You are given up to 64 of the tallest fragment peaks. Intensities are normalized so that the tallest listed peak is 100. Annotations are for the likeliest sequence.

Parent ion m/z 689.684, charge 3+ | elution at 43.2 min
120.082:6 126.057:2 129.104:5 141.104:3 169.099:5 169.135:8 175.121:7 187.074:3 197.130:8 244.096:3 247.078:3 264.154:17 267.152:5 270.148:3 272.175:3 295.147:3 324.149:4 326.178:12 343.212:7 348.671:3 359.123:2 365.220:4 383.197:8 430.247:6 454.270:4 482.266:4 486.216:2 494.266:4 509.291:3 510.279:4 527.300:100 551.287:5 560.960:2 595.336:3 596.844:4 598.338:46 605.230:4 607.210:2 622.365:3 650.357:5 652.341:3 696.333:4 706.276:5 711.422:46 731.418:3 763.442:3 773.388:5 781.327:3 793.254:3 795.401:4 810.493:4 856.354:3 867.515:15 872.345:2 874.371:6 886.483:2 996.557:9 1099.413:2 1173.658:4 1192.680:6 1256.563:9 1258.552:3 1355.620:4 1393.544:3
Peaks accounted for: y1 at 175.121; y3 at 343.212; y4 at 430.247; y5 at 527.300; y5 2+ at 264.154; y6 at 598.338; y7 at 711.422; y8 at 810.493; y9 at 867.515; y10 at 996.557; y12 at 1192.680; y12 2+ at 596.844; y15 2+ at 731.418; y5-H2O at 509.291; internal PA-CO at 141.104; internal PA at 169.099; internal PV-CO at 169.135; internal EG at 187.074; internal PV at 197.130; internal TPA at 270.148; internal PAPV at 365.220; internal PVEG at 383.197; internal PVEGV at 482.266; internal PAPVE at 494.266; internal PAPVEG at 551.287
ID: SC[Carbamidomethyl]SGDVTPAPVEGVLAPSPAR
How sure: firm, 99%
Molecular formula: C87H143N25O31S | Calculated mass: 2066.0103 Da | Matched intensity: 69% | Source protein: Autoimmune regulator (AIRE, O43918) | Protein's organism: Homo sapiens | Neutral mass: 2066.030 Da | Order not shown by the fragments: S1-V6, T7-A9, P10-V11, P19-A20

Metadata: Sample origin: Homo sapiens. Digestion: trypsin. Fragmentation technique: HCD.